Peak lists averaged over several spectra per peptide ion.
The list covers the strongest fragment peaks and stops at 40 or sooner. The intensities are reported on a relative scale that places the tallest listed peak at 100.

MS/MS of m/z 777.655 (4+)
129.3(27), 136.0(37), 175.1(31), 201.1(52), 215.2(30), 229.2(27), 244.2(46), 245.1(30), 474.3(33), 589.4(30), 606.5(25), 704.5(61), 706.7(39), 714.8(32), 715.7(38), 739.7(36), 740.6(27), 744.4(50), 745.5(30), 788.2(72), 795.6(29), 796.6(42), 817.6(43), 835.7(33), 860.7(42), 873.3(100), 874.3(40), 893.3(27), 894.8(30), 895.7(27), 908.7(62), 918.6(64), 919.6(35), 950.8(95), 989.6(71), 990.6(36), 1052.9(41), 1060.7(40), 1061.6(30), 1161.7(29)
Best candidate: AGAHIVVAHMGLTTAGSIGAMTAATLDDSVLR (confident, 99%)
Formula: C132H223N39O43S2 | Order taken from the database: A1-G2, A3-G16, I18-G19, S29-L31
Annotated peaks:
175.1: y1 +R
474.3: y4 +SVL
589.4: y5 +D
704.5: y6 +D
817.6: y7 +L
918.6: y8 +T
989.6: y9 +A
1060.7: y10 +A
1161.7: y11 +T
129.3: b2 +AG
744.4: b16^2
788.2: b17^2 +S
873.3: b19^2 +IG
908.7: b20^2 +A
606.5: b20^3
835.7: b18-H2O^2
919.6: y8 isotope
990.6: y9 isotope
1061.6: y10 isotope

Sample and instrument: Organism(s): Zea mays. Which fragmentation method? HCD. Low-resolution MS/MS; allow 0.5 m/z on fragment masses.